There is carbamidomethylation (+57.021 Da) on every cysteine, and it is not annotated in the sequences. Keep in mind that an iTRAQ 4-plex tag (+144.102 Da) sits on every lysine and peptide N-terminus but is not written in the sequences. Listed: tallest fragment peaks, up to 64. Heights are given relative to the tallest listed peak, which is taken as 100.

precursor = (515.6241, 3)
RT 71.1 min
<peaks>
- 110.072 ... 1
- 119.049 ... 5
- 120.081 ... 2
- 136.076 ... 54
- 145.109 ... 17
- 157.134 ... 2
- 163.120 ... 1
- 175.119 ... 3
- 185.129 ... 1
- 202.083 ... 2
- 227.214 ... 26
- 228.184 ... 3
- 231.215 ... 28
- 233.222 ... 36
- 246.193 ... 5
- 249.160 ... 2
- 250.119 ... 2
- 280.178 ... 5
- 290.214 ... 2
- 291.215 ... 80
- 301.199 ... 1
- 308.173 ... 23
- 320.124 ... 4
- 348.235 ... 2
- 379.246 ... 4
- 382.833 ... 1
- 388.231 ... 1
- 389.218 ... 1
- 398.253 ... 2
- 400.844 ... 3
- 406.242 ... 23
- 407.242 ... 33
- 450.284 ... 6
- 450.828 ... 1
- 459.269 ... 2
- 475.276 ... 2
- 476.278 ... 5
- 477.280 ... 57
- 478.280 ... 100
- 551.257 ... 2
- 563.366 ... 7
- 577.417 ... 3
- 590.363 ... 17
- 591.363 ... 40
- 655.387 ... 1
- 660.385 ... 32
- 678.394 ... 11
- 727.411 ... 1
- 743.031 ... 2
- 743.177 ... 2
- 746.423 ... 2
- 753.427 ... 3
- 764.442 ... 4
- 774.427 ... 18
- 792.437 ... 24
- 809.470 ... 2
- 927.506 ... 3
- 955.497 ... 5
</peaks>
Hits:
1) YVALSNYLADK | 99%
Modifications: only the fixed ones
Chemical formula: C66[13C]6H113N15[15N]2O20
Precursor mass error: +1.0 ppm
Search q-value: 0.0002
Protein match: Ribosomal RNA small subunit methyltransferase A (rsmA, Q5F9W4)
Location: 247-257
Organism: Neisseria gonorrhoeae
Assignments: 136.08 -> Imm-Y, 145.11 -> tag ion, 157.13 -> int(AL-CO), 185.13 -> int(AL), 202.08 -> int(SN), 280.18 -> a1, 291.22 -> y1, 308.17 -> b1, 379.25 -> a2, 388.23 -> y2-H2O, 389.22 -> y2-NH3, 406.24 -> y2, 407.24 -> b2, 450.28 -> a3, 459.27 -> y3-H2O, 477.28 -> y3, 478.28 -> b3, 563.37 -> a4, 590.36 -> y4, 591.36 -> b4, 660.39 -> b5-H2O, 678.39 -> b5, 753.43 -> y5, 764.44 -> a6, 774.43 -> b6-H2O, 792.44 -> b6, 927.51 -> a7, 955.50 -> b7

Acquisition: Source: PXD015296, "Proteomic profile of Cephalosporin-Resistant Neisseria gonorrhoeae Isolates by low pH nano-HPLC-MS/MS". The sample under study is from Neisseria gonorrhoeae. Recorded for this sample: material: cells; medium: GC agar; time: 20 h growth; extract: whole-cell lysate, tryptic peptides; itraq channels: reference strain ATCC 49226 (114) and three cephalosporin-resistant clinical isolates (115, 116, 117). The proteins had been digested by trypsin. Instrument: Q Exactive.